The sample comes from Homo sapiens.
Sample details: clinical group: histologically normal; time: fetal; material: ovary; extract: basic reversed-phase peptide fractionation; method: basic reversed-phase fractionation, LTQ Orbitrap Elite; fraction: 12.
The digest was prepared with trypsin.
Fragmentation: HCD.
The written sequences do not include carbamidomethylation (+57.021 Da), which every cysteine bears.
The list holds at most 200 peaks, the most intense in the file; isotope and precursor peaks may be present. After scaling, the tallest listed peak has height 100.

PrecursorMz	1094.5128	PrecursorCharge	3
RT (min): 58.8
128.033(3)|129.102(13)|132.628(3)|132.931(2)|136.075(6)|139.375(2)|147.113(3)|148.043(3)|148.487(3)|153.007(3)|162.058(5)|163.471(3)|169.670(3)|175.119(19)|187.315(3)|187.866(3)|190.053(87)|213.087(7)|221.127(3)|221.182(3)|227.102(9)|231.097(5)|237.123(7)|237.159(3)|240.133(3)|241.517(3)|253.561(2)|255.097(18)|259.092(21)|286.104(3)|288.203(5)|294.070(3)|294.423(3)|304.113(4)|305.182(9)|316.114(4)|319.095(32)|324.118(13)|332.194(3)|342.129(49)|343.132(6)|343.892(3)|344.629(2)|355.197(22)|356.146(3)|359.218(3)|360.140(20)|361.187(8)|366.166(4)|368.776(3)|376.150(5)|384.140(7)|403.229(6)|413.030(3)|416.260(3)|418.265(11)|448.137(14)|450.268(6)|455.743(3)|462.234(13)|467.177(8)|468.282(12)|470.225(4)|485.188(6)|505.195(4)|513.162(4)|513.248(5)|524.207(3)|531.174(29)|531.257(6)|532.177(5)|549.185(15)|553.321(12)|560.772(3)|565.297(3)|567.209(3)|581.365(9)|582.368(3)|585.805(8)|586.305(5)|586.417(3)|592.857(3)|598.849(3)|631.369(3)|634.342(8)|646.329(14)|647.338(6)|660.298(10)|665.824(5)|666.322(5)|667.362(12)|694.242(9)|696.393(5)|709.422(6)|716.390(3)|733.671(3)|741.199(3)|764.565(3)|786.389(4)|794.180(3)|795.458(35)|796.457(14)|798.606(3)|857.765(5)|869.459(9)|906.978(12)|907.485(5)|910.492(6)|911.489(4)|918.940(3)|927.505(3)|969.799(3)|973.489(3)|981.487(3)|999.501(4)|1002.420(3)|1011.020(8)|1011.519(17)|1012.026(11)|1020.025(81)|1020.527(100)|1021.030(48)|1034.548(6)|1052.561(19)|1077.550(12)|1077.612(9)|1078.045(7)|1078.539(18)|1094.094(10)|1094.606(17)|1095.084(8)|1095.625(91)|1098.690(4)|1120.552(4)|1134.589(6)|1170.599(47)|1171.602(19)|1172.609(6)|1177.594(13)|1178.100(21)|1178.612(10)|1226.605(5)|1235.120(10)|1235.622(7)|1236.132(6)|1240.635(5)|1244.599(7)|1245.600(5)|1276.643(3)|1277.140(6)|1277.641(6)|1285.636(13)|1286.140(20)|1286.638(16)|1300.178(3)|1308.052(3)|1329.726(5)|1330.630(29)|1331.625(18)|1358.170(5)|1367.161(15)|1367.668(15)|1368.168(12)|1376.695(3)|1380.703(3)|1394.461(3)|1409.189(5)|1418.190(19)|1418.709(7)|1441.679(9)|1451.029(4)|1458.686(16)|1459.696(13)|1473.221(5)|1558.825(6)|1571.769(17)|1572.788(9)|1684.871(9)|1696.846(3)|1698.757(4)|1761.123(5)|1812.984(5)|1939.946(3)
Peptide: [+42.0106]-M[+15.9949]EETYTDSLDPEKLLQCPYDKNHQIR
Posterior probability: 99%
Monoisotopic mass: 3280.5016 Da
Precursor mass error: +4.5 ppm
Cleavages seen: 22 of 25
Order not shown by the fragments: S8-L9, P11-E12, P18-Y19
Ion assignments:
- 175.119: y1+
- 288.203: y2+
- 416.260: y3+
- 553.321: y4+
- 667.362: y5+
- 795.458: y6+
- 910.492: y7+
- 455.743: y7++
- 1170.599: y9+
- 585.805: y9++
- 1330.630: y10+
- 665.824: y10++
- 1458.686: y11+
- 1571.769: y12+
- 786.389: y12++
- 1684.871: y13+
- 906.978: y14++
- 1020.025: y16++
- 1077.550: y17++
- 1177.594: y19++
- 1235.120: y20++
- 1285.636: y21++
- 1367.161: y22++
- 190.053: b1+
- 319.095: b2+
- 448.137: b3+
- 549.185: b4+
- 1011.020: y16-H2O++
- 1011.519: y16-NH3++
- 1226.605: y20-NH3++
- 1358.170: y22-H2O++
- 1409.189: y23-NH3++
- 255.097: b2-CH4SO+
- 384.140: b3-CH4SO+
- 485.188: b4-CH4SO+
- 531.174: b4-H2O+
- 694.242: b5-H2O+
- 162.058: a1+
- 213.087: int. DP
- 227.102: int. PE
- 231.097: int. ET
- 259.092: int. EE
- 286.104: int. TDS-H2O
- 304.113: int. TDS
- 324.118: int. DPE-H2O
- 342.129: int. DPE
- 355.197: int. PEK
- 360.140: int. EET
- 366.166: int. TYT
- 376.150: int. PYD
- 467.177: int. YTDS
- 468.282: int. PEKL
- 470.225: int. DPEK
- 581.365: int. PEKLL
- 709.422: int. PEKLLQ
- 136.075: imm(Y)
- 343.132: int. DPE isotope
- 532.177: b4-H2O+ isotope
- 582.368: int. PEKLL isotope
- 586.305: y9++ isotope
- 666.322: y10++ isotope
- 796.457: y6+ isotope
- 907.485: y14++ isotope
- 911.489: y7+ isotope
- 1012.026: y16-NH3++ isotope
- 1020.527: y16++ isotope
- 1021.030: y16++ 2nd isotope
- 1078.045: y17++ isotope
- 1078.539: y17++ 2nd isotope
- 1171.602: y9+ isotope
- 1172.609: y9+ 2nd isotope
- 1178.100: y19++ isotope
- 1178.612: y19++ 2nd isotope
- 1235.622: y20++ isotope
- 1236.132: y20++ 2nd isotope
- 1286.140: y21++ isotope
- 1286.638: y21++ 2nd isotope
- 1331.625: y10+ isotope
- 1367.668: y22++ isotope
- 1368.168: y22++ 2nd isotope
- 1459.696: y11+ isotope